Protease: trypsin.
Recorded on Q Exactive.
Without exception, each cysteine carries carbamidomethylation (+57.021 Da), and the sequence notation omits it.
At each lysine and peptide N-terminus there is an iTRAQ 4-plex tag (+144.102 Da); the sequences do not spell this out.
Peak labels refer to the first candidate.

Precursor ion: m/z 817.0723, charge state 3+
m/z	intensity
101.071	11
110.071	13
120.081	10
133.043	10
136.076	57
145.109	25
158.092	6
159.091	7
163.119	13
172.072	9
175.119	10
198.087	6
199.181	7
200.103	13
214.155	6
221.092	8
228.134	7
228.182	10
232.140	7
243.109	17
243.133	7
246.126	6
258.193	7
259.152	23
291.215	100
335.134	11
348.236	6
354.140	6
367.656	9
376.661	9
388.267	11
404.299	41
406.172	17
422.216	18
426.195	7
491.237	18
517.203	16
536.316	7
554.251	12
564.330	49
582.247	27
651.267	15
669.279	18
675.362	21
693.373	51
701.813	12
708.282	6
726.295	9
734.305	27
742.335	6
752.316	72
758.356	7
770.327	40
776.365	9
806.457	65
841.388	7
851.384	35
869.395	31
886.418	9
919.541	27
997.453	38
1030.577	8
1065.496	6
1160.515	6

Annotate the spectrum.
* 291.22 = y1 +K
* 404.30 = y2 +L
* 564.33 = y3 +C
* 693.37 = y4 +E
* 806.46 = y5 +I
* 919.54 = y6 +I
* 259.15 = b1 +N
* 422.22 = b2 +Y
* 582.25 = b3 +C
* 669.28 = b4 +S
* 770.33 = b5 +T
* 869.40 = b6 +V
* 997.45 = b7 +Q
* 1160.52 = b8 +Y
* 675.36 = y4-H2O
* 1030.58 = y7-NH3
* 651.27 = b4-H2O
* 752.32 = b5-H2O
* 851.38 = b6-H2O
* 554.25 = a3
* 742.34 = a5
* 172.07 = int(GN)
* 200.10 = int(AQ)
* 221.09 = int(YG)
* 228.13 = int(VQ)
* 243.11 = int(GNA)
* 243.13 = int(IE)
* 335.13 = int(YGN)
* 406.17 = int(YGNA)
* 101.07 = imm. Q
* 133.04 = imm. C(cam)
* 136.08 = imm. Y
* 145.11 = cleaved tag

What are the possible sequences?
  NYCSTVQYGNAQIIECLK (confidence 99%)